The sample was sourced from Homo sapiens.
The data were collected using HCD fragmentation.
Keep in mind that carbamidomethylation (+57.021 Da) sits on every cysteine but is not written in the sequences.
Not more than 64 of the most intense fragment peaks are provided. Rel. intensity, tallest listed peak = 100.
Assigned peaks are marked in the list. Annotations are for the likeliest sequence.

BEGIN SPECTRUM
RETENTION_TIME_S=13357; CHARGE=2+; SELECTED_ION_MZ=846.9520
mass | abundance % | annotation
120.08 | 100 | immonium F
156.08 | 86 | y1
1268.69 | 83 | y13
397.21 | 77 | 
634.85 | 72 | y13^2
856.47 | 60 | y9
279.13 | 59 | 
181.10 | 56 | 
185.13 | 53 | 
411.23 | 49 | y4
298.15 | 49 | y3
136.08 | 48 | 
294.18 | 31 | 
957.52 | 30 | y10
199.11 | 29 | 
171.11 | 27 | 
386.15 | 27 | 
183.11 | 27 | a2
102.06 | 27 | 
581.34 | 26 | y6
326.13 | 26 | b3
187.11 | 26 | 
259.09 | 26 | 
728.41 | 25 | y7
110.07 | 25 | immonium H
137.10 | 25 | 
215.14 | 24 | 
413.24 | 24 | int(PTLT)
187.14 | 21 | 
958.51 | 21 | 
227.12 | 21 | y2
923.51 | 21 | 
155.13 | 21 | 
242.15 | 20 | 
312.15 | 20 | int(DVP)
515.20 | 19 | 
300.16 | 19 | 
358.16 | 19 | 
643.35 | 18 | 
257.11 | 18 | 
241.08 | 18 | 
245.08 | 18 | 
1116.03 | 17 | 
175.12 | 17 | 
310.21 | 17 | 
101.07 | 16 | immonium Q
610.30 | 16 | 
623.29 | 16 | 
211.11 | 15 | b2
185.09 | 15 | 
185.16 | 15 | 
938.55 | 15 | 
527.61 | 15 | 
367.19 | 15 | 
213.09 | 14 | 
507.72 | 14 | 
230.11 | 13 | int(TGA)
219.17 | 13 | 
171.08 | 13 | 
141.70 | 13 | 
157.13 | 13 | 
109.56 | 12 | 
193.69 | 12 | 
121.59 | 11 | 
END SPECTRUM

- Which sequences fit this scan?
    [Gln->pyro-Glu]-QVDVPTLTGAFGILAAH - secure, 99%

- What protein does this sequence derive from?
  ATP synthase F(1) complex subunit delta, mitochondrial (ATP5F1D, P30049), residues 57 to 73.

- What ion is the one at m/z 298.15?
  That's y3 at m/z 298.15, in other words the last 3 residues (AAH), charge 1+.

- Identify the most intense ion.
  Assignment for m/z 120.08: immonium F, i.e. the immonium ion of phenylalanine.

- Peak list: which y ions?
  y1, y2, y3, y4, y6, y7, y9, y10 and y13.